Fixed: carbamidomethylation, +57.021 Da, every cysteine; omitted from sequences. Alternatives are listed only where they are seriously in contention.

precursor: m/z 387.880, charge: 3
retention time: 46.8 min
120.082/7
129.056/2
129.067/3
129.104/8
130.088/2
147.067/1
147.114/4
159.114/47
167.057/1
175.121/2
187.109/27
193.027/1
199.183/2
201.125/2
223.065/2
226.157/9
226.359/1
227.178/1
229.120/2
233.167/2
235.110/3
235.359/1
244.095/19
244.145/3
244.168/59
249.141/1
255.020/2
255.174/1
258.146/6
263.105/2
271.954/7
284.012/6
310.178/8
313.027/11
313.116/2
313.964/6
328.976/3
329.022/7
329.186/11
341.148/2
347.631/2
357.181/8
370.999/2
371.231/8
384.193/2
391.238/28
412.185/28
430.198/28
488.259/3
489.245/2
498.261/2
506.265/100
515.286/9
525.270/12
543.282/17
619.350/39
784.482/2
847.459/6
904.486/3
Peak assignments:
ion	m/z
y1 +K	147.114
y2 +P	244.168
y3 +F	391.238
y4 +D	506.265
y5 +I	619.350
y5++	310.178
y7 +DI	847.459
y8 +G	904.486
b2 +SV	187.109
b3 +A	258.146
b5 +GD	430.198
b6 +I	543.282
y1-H2O	129.104
y1-NH3	130.088
y2-H2O	226.157
b5-H2O	412.185
b6-H2O	525.270
a2	159.114
a6	515.286
AG internal	129.067
II-CO internal	199.183
DI-CO internal	201.125
II internal	227.178
DI internal	229.120
DF-CO internal	235.110
AGD internal	244.095
DF internal	263.105
AGDI internal	357.181
immonium F	120.082
Peptide call: SVAGDIIDFPK (99%)
From protein: BPI fold-containing family B member 3 (BPIFB3, P59826) | Location: 249-259 | Precursor neutral mass: 1160.618 Da

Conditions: organism=Homo sapiens. enzyme=trypsin. Fragmentation method: HCD.